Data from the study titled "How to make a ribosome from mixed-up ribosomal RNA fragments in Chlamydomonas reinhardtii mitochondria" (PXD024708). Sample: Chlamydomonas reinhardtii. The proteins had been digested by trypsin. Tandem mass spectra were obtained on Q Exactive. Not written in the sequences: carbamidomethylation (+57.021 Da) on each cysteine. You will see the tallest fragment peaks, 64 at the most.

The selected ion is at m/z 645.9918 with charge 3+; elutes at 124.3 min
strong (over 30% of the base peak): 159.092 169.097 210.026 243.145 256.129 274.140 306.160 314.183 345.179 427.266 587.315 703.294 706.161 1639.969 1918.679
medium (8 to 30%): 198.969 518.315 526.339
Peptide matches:
1. WFQQEFDGVVLNKAPAS	60%
Identified fragments:
159.092  W immonium
256.129  y3-18
274.140  y3
306.160  a2
314.183  internal NKA
345.179  y4
427.266  internal LNKA
587.315  y6